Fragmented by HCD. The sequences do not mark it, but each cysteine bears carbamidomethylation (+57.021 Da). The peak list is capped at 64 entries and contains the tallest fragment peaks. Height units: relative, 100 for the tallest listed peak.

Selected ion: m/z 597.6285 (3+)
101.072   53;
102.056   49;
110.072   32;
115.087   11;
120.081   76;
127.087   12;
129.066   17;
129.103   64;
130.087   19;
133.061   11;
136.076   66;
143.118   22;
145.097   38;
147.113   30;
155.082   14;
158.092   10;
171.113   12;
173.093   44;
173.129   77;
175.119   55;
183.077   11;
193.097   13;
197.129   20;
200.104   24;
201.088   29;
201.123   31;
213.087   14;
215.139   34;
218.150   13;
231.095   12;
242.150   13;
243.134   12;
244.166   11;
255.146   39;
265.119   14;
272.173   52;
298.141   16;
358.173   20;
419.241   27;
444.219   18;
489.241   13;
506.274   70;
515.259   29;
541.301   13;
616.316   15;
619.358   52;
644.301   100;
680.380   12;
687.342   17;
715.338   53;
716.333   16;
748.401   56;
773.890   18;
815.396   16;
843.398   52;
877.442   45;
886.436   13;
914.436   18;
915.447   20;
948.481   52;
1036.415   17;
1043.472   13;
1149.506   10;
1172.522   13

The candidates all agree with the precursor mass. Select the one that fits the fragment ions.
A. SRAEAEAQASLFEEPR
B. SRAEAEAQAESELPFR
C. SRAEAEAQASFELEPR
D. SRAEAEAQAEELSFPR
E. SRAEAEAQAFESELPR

SRAEAEAQAEELSFPR (D). Count the b and y ions that match: 12 for A, 14 for B, 12 for C, 18 for D and 12 for E.

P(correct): 0.99
Ions assigned: 101.07 [immonium Q], 102.06 [immonium E], 120.08 [immonium F], 158.09 [b3²⁺], 173.09 [internal-AE-CO], 173.13 [internal-LS-CO], 175.12 [y1], 183.08 [internal-AE-H2O], 200.10 [internal-AQ], 201.09 [internal-AE], 201.12 [internal-LS], 215.14 [internal-EL-CO], 243.13 [internal-EL], 255.15 [y2-NH3], 272.17 [y2], 358.17 [b7²⁺], 419.24 [y3], 444.22 [b4], 506.27 [y4], 515.26 [b5], 619.36 [y5], 644.30 [b6], 687.34 [a7], 715.34 [b7], 748.40 [y6], 843.40 [b8], 877.44 [y7], 886.44 [a9], 914.44 [b9], 915.45 [b9 isotope], 948.48 [y8], 1043.47 [b10], 1172.52 [b11]